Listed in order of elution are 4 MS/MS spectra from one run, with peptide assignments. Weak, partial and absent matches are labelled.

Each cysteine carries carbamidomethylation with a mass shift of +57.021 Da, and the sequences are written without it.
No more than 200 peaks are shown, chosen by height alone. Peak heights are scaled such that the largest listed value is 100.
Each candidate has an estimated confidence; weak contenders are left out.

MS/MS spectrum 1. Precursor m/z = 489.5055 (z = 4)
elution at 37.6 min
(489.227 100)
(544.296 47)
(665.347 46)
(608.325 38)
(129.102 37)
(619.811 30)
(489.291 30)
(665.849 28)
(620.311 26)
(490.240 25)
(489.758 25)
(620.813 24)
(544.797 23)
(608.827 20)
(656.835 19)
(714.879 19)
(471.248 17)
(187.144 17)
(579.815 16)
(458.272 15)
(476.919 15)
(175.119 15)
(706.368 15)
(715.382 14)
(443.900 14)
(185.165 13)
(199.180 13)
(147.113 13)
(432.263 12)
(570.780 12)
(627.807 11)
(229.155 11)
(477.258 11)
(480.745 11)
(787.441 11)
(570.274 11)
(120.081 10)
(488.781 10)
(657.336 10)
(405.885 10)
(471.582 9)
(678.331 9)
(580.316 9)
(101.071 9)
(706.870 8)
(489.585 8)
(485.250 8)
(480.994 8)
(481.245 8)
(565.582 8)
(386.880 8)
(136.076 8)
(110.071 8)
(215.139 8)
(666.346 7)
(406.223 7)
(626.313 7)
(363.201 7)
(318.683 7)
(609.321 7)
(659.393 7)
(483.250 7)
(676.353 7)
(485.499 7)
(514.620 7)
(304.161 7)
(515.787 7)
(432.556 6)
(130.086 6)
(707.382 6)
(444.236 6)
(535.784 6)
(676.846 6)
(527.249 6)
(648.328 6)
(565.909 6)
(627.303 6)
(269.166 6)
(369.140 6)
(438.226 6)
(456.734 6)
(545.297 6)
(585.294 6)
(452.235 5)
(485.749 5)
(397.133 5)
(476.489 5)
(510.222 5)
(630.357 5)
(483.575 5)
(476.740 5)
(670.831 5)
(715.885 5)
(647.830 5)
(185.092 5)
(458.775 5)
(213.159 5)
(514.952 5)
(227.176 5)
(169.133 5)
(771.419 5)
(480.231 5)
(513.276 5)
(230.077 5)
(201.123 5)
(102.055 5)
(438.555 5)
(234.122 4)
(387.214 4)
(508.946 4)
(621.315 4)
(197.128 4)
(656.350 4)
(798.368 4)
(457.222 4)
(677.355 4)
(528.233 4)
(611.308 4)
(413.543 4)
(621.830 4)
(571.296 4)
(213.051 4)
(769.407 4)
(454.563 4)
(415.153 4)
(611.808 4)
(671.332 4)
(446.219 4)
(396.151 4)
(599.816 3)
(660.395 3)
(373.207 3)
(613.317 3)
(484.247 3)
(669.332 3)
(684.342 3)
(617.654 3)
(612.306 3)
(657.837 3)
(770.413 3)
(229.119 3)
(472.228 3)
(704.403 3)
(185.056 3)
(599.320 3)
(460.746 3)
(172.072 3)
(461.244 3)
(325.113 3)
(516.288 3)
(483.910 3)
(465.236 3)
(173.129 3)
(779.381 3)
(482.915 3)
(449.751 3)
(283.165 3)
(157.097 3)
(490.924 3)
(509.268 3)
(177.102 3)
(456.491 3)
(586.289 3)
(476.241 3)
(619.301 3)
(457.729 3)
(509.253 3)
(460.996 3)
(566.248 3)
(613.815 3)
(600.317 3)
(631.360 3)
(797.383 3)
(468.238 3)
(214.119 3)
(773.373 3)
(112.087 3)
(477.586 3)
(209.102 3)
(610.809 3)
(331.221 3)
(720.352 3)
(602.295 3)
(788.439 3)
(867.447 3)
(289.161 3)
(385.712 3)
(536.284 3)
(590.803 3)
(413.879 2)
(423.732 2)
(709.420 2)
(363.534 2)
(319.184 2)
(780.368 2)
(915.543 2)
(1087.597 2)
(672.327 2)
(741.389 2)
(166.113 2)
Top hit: DNT[Dehydrated]TIVNGAGDKQNIKER
Confidence: 0.45
Close rivals: DNTT[Dehydrated]IVNGAGDKQNIKER (confidence 0.45)
The doubt is over which residue is modified.
Annotated peaks under the best match: 544.296 is y9²⁺, 665.347 is y12²⁺, 608.325 is y11²⁺, 665.849 is y12²⁺ iso1, 544.797 is y9²⁺ iso1, 608.827 is y11²⁺ iso1, 656.835 is y12-NH3²⁺, 714.879 is y13²⁺, 187.144 is int TI-CO, 579.815 is y10²⁺, 458.272 is y7²⁺, 476.919 is y13³⁺, 175.119 is y1, 706.368 is y13-NH3²⁺, 715.382 is y13²⁺ iso1, 443.900 is y12³⁺, 185.165 is int IV-CO, 477.258 is y13³⁺ iso1, 787.441 is y6, 657.336 is y12-NH3²⁺ iso1, 405.885 is y11³⁺, 580.316 is y10²⁺ iso1, 101.071 is Q immonium, 706.870 is y13-NH3²⁺ iso1, 485.250 is precursor-NH3⁴⁺, 386.880 is y10³⁺, 215.139 is int TI, 666.346 is y12²⁺ iso2, 406.223 is y11³⁺ iso1, 626.313 is b6, 363.201 is y9³⁺, 485.499 is precursor-NH3⁴⁺ iso1, 514.620 is y14³⁺, 304.161 is y2, 515.787 is y8²⁺, 444.236 is y12³⁺ iso1, 535.784 is y9-NH3²⁺, 527.249 is b5, 545.297 is y9²⁺ iso2, 485.749 is precursor-NH3⁴⁺ iso2, 397.133 is b4-NH3, 510.222 is b5-NH3, 715.885 is y13²⁺ iso2, 185.092 is int T[Dehydrated]T, 458.775 is y7²⁺ iso1, 213.159 is int IV, 514.952 is y14³⁺ iso1, 771.419 is y14²⁺, 230.077 is b2, 102.055 is E immonium, 387.214 is y10³⁺ iso1, 197.128 is int TI-H2O, 571.296 is y10-NH3²⁺, 213.051 is b2-NH3, 396.151 is b4-H2O, 599.816 is y11-NH3²⁺, 657.837 is y12-NH3²⁺ iso2, 599.320 is y11-H2O²⁺, 460.746 is y17⁴⁺, 172.072 is int NG, 461.244 is y17⁴⁺ iso2, 516.288 is y8²⁺ iso1, 157.097 is int T[Dehydrated]T-CO, 460.996 is y17⁴⁺ iso1, 600.317 is y11-NH3²⁺ iso1, 797.383 is b8, 214.119 is int VN, 112.087 is R-NH3 immonium, 788.439 is y6 iso1, 385.712 is y6-NH3²⁺, 536.284 is y9-NH3²⁺ iso1, 363.534 is y9³⁺ iso1, 915.543 is y7

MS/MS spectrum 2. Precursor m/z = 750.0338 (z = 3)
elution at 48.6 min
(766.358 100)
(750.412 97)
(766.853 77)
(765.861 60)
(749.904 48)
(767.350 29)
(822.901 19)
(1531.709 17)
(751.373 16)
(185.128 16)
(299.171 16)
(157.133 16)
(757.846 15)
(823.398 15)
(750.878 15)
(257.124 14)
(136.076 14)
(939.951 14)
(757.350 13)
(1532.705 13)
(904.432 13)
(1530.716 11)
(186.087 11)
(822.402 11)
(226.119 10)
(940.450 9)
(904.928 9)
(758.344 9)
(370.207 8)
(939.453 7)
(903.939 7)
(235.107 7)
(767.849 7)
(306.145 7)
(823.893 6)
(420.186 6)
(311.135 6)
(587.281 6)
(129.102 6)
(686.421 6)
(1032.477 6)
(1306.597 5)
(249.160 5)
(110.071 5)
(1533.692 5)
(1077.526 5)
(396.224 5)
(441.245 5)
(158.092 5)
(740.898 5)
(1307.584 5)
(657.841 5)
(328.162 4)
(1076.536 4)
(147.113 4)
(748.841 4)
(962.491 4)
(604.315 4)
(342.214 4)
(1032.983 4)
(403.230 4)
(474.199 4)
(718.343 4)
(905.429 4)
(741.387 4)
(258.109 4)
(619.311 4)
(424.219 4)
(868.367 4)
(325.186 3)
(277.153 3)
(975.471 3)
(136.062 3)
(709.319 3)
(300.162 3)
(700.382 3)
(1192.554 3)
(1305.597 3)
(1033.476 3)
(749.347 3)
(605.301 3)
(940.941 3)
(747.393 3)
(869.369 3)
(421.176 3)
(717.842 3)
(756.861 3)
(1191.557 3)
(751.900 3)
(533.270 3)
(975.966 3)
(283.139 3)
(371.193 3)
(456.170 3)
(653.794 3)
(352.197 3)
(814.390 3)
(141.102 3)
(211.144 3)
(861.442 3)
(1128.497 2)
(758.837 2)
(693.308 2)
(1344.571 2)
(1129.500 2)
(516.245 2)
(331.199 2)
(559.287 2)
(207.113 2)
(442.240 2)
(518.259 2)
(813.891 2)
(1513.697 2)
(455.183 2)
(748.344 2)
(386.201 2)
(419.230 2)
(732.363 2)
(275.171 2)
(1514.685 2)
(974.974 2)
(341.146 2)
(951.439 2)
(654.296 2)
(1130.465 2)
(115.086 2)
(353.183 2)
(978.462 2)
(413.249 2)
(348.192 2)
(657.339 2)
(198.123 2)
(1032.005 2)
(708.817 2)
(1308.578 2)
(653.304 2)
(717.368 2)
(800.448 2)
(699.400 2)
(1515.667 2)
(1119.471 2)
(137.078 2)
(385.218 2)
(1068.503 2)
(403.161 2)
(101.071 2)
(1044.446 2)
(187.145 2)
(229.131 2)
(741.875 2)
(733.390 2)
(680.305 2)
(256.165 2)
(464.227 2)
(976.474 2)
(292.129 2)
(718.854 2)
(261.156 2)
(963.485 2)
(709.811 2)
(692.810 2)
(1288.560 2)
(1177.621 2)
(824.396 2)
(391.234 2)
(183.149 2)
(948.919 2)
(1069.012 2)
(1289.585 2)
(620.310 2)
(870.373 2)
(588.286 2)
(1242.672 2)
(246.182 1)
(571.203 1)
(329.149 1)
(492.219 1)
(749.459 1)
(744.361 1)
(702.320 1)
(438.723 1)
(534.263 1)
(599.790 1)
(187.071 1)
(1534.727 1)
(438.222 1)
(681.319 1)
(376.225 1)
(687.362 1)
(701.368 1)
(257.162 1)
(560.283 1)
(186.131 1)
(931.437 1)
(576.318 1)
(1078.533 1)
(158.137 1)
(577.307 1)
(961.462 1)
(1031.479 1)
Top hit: LANAAYIPQN[Deamidated]DNTNKTDQQK
Confidence: 0.65
Close rivals: LANAAYIPQNDN[Deamidated]TNKTDQQK (confidence 0.30)
The doubt is over which residue is modified.
Annotated peaks under the best match: 766.358 is y13²⁺, 766.853 is y13²⁺ iso1, 767.350 is y13²⁺ iso2, 822.901 is y14²⁺, 1531.709 is y13, 185.128 is b2, 299.171 is b3, 157.133 is a2, 757.846 is y13-NH3²⁺, 823.398 is y14²⁺ iso1, 257.124 is int QQ, 136.076 is Y immonium, 939.951 is y16²⁺, 757.350 is y13-H2O²⁺, 1532.705 is y13 iso1, 904.432 is y15²⁺, 186.087 is int AN, 226.119 is int PQ, 940.450 is y16²⁺ iso1, 904.928 is y15²⁺ iso1, 758.344 is y13-NH3²⁺ iso1, 370.207 is b4, 235.107 is int AY, 767.849 is y13²⁺ iso3, 306.145 is int AAY, 823.893 is y14²⁺ iso2, 420.186 is int NAAY, 587.281 is b6-NH3, 129.102 is y1-H2O, 1032.477 is y18²⁺, 1306.597 is y11, 249.160 is int YI-CO, 441.245 is b5, 158.092 is int AN-CO, 328.162 is int ANAA, 1076.536 is y9, 147.113 is y1, 962.491 is y8, 604.315 is b6, 342.214 is a4, 1032.983 is y18²⁺ iso1, 403.230 is y3, 905.429 is y15²⁺ iso2, 619.311 is y5, 424.219 is b5-NH3, 277.153 is int YI, 975.471 is y17²⁺, 709.319 is y12-NH3²⁺, 1192.554 is y10 iso1, 1033.476 is y18²⁺ iso2, 747.393 is y6, 1191.557 is y10, 975.966 is y17²⁺ iso1, 456.170 is int PQN[Deamidated]D, 653.794 is y11²⁺, 352.197 is b4-H2O, 814.390 is y14-NH3²⁺, 211.144 is int IP, 861.442 is y7, 207.113 is int AY-CO, 518.259 is y4, 813.891 is y14-H2O²⁺, 1513.697 is y13-H2O, 386.201 is y3-NH3, 419.230 is int AAYI, 275.171 is y2, 341.146 is int PQN[Deamidated], 654.296 is y11²⁺ iso1, 353.183 is b4-NH3, 978.462 is b18-H2O²⁺, 413.249 is a5, 348.192 is int AYI, 198.123 is int PQ-CO, 708.817 is y12-H2O²⁺, 137.078 is Y immonium iso1, 385.218 is y3-H2O, 101.071 is Q immonium, 229.131 is int QQ-CO, 976.474 is y17²⁺ iso2, 1288.560 is y11-H2O, 824.396 is y14²⁺ iso3, 183.149 is int IP-CO, 1289.585 is y11-NH3, 620.310 is y5 iso1, 588.286 is b6-NH3 iso1, 744.361 is precursor-NH3³⁺, 257.162 is y2-H2O, 186.131 is b2 iso1, 931.437 is y16-NH3²⁺, 576.318 is a6, 158.137 is a2 iso1

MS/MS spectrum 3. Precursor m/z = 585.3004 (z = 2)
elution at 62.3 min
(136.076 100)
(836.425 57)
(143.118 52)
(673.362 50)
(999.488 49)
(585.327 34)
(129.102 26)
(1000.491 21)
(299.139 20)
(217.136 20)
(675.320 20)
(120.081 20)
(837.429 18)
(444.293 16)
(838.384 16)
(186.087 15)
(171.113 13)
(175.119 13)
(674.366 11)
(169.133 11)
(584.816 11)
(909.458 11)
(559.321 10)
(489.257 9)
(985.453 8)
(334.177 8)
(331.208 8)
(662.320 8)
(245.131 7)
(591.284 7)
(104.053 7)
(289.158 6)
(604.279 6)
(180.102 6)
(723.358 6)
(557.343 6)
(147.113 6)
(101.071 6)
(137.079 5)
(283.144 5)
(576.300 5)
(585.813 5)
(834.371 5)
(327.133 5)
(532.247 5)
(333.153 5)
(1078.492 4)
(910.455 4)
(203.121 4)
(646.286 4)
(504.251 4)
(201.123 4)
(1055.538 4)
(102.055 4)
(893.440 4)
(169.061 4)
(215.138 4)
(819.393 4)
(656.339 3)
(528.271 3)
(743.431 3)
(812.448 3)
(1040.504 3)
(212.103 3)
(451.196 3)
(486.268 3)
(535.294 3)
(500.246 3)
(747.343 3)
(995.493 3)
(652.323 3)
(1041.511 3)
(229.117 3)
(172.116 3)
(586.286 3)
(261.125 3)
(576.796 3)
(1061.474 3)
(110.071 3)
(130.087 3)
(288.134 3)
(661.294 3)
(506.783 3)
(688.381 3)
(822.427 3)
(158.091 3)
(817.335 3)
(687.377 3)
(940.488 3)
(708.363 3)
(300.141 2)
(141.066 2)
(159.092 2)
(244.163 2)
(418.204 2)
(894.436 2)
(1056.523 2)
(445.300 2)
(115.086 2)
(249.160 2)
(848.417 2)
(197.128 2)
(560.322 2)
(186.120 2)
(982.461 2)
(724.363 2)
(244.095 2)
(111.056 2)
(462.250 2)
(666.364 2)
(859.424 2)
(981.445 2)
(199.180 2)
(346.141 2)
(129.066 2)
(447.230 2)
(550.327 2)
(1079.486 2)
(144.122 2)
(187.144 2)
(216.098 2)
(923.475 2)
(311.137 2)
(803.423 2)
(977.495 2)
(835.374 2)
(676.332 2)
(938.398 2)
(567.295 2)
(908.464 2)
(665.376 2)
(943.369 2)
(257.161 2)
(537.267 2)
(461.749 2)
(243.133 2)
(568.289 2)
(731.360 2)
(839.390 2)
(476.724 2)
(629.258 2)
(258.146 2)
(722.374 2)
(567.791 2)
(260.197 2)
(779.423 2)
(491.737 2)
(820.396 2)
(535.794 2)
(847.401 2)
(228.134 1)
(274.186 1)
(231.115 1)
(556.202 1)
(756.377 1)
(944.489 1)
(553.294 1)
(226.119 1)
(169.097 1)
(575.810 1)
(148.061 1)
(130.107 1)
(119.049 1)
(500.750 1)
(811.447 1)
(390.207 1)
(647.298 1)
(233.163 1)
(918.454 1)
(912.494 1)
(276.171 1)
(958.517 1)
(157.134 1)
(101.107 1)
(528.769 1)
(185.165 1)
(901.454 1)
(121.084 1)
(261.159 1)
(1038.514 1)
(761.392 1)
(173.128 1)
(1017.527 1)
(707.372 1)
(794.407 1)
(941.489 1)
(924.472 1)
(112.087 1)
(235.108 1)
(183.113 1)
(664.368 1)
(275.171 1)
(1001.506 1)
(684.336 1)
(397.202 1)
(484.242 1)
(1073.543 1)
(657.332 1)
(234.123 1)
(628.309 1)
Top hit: GIYYNDLGVR
Confidence: 0.99
Annotated peaks: 136.076 is Y immonium, 836.425 is y7, 143.118 is a2, 673.362 is y6, 999.488 is y8, 1000.491 is y8 iso1, 299.139 is int YY-CO, 837.429 is y7 iso1, 444.293 is y4, 171.113 is b2, 175.119 is y1, 674.366 is y6 iso1, 559.321 is y5, 334.177 is b3, 331.208 is y3, 137.079 is Y immonium iso1, 576.300 is precursor-H2O²⁺, 327.133 is int YY, 201.123 is int DL-CO, 819.393 is y7-NH3, 656.339 is y6-NH3, 500.246 is y8²⁺, 229.117 is int DL, 172.116 is b2 iso1, 576.796 is precursor-H2O²⁺ iso1, 158.091 is y1-NH3, 300.141 is int YY-CO iso1, 445.300 is y4 iso1, 560.322 is y5 iso1, 982.461 is y8-NH3, 144.122 is a2 iso1, 257.161 is y2-NH3, 491.737 is y8-NH3²⁺, 820.396 is y7-NH3 iso1, 274.186 is y2, 556.202 is int YYND, 500.750 is y8²⁺ iso1, 112.087 is R-NH3 immonium

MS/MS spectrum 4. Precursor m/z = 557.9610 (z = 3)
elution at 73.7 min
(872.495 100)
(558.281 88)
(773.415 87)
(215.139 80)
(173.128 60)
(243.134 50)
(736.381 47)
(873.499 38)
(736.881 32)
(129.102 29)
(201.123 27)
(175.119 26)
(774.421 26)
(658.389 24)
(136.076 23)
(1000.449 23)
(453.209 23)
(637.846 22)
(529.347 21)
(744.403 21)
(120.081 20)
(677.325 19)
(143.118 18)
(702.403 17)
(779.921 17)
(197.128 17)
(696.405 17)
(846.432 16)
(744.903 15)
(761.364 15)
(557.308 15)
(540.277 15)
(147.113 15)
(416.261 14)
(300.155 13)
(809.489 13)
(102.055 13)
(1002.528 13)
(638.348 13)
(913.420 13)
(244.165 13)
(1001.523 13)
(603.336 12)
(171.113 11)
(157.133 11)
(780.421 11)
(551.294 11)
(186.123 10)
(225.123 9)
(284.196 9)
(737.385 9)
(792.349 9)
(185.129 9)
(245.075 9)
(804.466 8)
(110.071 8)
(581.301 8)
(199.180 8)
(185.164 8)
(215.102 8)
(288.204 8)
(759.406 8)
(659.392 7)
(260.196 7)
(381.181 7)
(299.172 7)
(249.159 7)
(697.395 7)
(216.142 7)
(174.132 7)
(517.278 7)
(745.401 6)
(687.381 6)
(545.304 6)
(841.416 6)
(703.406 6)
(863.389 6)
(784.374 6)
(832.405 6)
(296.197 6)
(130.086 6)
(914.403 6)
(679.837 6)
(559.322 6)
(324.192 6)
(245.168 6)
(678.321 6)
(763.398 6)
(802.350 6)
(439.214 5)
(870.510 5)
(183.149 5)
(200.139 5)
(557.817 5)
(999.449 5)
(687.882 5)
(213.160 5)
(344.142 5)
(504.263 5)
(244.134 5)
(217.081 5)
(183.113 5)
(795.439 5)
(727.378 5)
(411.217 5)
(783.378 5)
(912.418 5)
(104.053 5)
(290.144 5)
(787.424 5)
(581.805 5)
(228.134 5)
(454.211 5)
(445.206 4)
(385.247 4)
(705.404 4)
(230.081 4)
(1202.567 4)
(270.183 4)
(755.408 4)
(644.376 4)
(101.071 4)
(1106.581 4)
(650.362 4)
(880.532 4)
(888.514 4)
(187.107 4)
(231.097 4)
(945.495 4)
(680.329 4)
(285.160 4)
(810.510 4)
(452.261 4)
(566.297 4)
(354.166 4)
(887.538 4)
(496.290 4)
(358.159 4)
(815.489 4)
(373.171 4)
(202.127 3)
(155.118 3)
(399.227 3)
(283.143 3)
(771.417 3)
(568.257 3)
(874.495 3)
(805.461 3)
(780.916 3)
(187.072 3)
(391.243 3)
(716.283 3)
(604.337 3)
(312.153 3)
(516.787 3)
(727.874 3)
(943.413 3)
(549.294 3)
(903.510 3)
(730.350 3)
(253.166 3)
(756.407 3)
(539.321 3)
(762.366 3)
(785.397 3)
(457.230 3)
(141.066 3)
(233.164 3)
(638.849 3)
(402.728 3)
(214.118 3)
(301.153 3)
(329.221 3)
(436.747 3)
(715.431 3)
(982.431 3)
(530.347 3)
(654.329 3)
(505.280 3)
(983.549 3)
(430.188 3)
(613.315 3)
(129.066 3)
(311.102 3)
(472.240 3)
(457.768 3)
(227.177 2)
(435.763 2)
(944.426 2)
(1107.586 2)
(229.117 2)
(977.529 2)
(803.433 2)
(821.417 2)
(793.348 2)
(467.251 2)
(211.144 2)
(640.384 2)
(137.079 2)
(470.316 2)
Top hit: SLIRPELADE[Dehydrated]LYDR
Confidence: 0.65
Close rivals: SLIRPELAD[Dehydrated]ELYDR (confidence 0.25)
The doubt is over which residue is modified.
Annotated peaks under the best match: 173.128 is a2, 736.381 is y12²⁺, 736.881 is y12²⁺ iso1, 201.123 is b2, 175.119 is y1, 136.076 is Y immonium, 453.209 is y3, 677.325 is y5, 696.405 is b6, 300.155 is int LAD, 809.489 is b7, 102.055 is E immonium, 737.385 is y12²⁺ iso2, 792.349 is y6, 174.132 is a2 iso1, 863.389 is y7, 296.197 is b3-H2O, 679.837 is y11²⁺, 183.113 is b2-H2O, 727.378 is y12-H2O²⁺, 290.144 is y2, 454.211 is y3 iso1, 1202.567 is y10, 1106.581 is b10, 880.532 is b8, 566.297 is y4, 496.290 is int IRPE, 202.127 is b2 iso1, 727.874 is y12-H2O²⁺ iso1, 1107.586 is b10 iso1, 793.348 is y6 iso1, 137.079 is Y immonium iso1

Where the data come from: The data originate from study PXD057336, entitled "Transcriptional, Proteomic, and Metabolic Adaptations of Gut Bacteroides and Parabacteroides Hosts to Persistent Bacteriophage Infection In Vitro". The protease here was trypsin. How were the spectra acquired? On Orbitrap Exploris 480, using HCD.